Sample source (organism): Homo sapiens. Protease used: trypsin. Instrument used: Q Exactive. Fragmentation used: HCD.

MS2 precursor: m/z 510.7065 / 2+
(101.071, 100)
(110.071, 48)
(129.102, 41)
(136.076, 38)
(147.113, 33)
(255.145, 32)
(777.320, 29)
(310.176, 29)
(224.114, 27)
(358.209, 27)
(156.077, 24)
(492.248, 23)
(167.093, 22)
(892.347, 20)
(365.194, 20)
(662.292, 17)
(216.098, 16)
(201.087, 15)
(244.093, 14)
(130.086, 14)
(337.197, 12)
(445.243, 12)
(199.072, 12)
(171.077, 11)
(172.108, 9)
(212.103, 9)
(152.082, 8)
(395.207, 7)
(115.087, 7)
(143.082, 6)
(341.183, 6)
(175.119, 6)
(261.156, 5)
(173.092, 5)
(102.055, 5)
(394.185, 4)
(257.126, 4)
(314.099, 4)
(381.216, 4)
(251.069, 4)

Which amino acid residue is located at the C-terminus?
Lysine (K)

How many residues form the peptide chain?
Residue count: 9.

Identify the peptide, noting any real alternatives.
[+57.0215]-ADDGC[+57.0215]SPNK (0.85)

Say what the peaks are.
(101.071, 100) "a1"
(110.071, 48) "?"
(129.102, 41) "y1-H2O"
(136.076, 38) "?"
(147.113, 33) "y1"
(255.145, 32) "?"
(777.320, 29) "y7"
(310.176, 29) "?"
(224.114, 27) "?"
(358.209, 27) "y3"
(156.077, 24) "?"
(492.248, 23) "?"
(167.093, 22) "?"
(892.347, 20) "y8"
(365.194, 20) "?"
(662.292, 17) "y6"
(216.098, 16) "a2"
(201.087, 15) "?"
(244.093, 14) "b2"
(130.086, 14) "y1-NH3"
(337.197, 12) "?"
(445.243, 12) "y4"
(199.072, 12) "?"
(171.077, 11) "?"
(172.108, 9) "?"
(212.103, 9) "internal PN"
(152.082, 8) "?"
(395.207, 7) "?"
(115.087, 7) "?"
(143.082, 6) "?"
(341.183, 6) "y3-NH3"
(175.119, 6) "?"
(261.156, 5) "y2"
(173.092, 5) "?"
(102.055, 5) "?"
(394.185, 4) "?"
(257.126, 4) "?"
(314.099, 4) "?"
(381.216, 4) "?"
(251.069, 4) "?"

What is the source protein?
Ly6/PLAUR domain-containing protein 3 (LYPD3, O95274), residues 40 to 48.

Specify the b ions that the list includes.
b2.

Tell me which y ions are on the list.
y1, y2, y3, y4, y6, y7 and y8.